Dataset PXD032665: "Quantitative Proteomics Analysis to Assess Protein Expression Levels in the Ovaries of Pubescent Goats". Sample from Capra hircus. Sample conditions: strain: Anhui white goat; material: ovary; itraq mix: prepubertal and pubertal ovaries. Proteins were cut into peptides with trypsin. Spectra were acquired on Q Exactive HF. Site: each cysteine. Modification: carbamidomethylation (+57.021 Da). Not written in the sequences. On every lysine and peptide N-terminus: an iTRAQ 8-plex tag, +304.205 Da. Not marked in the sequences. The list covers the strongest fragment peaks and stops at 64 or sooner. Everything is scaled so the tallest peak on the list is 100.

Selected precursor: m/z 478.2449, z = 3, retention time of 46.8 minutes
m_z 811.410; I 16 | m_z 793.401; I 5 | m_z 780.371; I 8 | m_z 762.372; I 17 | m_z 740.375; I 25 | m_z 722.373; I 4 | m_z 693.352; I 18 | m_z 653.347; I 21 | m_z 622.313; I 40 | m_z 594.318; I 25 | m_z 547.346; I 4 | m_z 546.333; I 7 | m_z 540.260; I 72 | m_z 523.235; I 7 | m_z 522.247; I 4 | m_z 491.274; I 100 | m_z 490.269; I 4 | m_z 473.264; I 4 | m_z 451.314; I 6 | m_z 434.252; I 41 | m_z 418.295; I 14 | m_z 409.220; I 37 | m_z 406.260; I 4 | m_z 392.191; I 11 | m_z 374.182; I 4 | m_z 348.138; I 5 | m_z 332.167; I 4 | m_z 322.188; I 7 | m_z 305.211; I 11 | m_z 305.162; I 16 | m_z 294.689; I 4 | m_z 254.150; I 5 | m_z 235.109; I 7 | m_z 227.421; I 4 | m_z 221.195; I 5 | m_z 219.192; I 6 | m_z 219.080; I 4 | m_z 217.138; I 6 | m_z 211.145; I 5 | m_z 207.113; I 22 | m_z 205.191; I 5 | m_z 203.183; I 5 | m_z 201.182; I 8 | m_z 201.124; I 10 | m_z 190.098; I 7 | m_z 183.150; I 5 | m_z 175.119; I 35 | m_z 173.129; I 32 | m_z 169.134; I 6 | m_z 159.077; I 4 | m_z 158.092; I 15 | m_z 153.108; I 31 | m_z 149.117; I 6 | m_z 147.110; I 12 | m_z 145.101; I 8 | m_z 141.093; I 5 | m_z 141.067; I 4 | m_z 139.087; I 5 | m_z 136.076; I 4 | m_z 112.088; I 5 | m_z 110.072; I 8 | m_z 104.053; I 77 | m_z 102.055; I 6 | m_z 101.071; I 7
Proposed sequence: EGMASIMSFR (confident)
Explained intensity: 77%; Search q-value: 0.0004; Residues the ladder does not order: none
Labelled peaks:
m_z 811.410; I 16; ann y7 | m_z 793.401; I 5; ann y7-H2O | m_z 780.371; I 8; ann ? | m_z 762.372; I 17; ann b5-H2O | m_z 740.375; I 25; ann y6 | m_z 722.373; I 4; ann y6-H2O | m_z 693.352; I 18; ann b4 | m_z 653.347; I 21; ann y5 | m_z 622.313; I 40; ann b3 | m_z 594.318; I 25; ann a3 | m_z 547.346; I 4; ann ? | m_z 546.333; I 7; ann ? | m_z 540.260; I 72; ann y4 | m_z 523.235; I 7; ann y4-NH3 | m_z 522.247; I 4; ann y4-H2O | m_z 491.274; I 100; ann b2 | m_z 490.269; I 4; ann ? | m_z 473.264; I 4; ann b2-H2O | m_z 451.314; I 6; ann ? | m_z 434.252; I 41; ann b1 | m_z 418.295; I 14; ann ? | m_z 409.220; I 37; ann y3 | m_z 406.260; I 4; ann a1 | m_z 392.191; I 11; ann y3-NH3 | m_z 374.182; I 4; ann ? | m_z 348.138; I 5; ann ? | m_z 332.167; I 4; ann ? | m_z 322.188; I 7; ann y2 | m_z 305.211; I 11; ann intact tag | m_z 305.162; I 16; ann y2-NH3 | m_z 294.689; I 4; ann ? | m_z 254.150; I 5; ann ? | m_z 235.109; I 7; ann internal-SF | m_z 227.421; I 4; ann ? | m_z 221.195; I 5; ann ? | m_z 219.192; I 6; ann ? | m_z 219.080; I 4; ann internal-MS | m_z 217.138; I 6; ann ? | m_z 211.145; I 5; ann ? | m_z 207.113; I 22; ann internal-SF-CO | m_z 205.191; I 5; ann ? | m_z 203.183; I 5; ann ? | m_z 201.182; I 8; ann ? | m_z 201.124; I 10; ann internal-SI | m_z 190.098; I 7; ann ? | m_z 183.150; I 5; ann ? | m_z 175.119; I 35; ann y1 | m_z 173.129; I 32; ann internal-SI-CO | m_z 169.134; I 6; ann ? | m_z 159.077; I 4; ann internal-AS | m_z 158.092; I 15; ann y1-NH3 | m_z 153.108; I 31; ann ? | m_z 149.117; I 6; ann ? | m_z 147.110; I 12; ann ? | m_z 145.101; I 8; ann ? | m_z 141.093; I 5; ann ? | m_z 141.067; I 4; ann internal-AS-H2O | m_z 139.087; I 5; ann ? | m_z 136.076; I 4; ann ? | m_z 112.088; I 5; ann imm(R-NH3) | m_z 110.072; I 8; ann ? | m_z 104.053; I 77; ann imm(M) | m_z 102.055; I 6; ann imm(E) | m_z 101.071; I 7; ann ?